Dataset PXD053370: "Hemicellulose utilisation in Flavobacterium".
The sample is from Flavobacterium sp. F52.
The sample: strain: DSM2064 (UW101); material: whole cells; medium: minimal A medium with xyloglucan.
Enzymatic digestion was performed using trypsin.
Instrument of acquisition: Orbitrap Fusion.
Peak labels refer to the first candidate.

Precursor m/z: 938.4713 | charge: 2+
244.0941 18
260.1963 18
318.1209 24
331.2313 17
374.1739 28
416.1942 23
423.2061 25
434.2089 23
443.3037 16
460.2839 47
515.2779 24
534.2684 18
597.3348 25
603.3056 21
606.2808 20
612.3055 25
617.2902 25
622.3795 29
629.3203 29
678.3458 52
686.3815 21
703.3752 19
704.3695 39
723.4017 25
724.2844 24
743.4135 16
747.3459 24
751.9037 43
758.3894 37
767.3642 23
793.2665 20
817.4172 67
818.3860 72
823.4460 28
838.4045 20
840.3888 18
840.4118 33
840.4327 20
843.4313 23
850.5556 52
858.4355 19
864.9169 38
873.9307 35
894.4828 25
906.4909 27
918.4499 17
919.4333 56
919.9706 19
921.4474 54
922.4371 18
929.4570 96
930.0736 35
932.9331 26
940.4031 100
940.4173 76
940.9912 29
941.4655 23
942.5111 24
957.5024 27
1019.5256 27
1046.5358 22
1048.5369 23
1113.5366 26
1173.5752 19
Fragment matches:
260.1963	y2 +LK
331.2313	y3 +A
818.3860	y7
919.4333	y8 +T
817.4172	y14(2+)
374.1739	b3 +ELM
617.2902	b5 +KD
858.4355	b7 +QL
957.5024	b8 +V
1173.5752	b10 +TN[+0.9840]
840.4327	b7-H2O
929.4570	parent-H2O(2+)
Top hit: ELMKDQLVTN[+0.9840]QDEALK
Conf.: high
Alternatives: ELMKDQLVTNQ[+0.9840]DEALK (very low)
Bonds covered: 9 of 15 | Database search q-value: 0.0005 | Order not shown by the fragments: E1-L2, K4-D5, Q6-L7, Q11-E13, L15-K16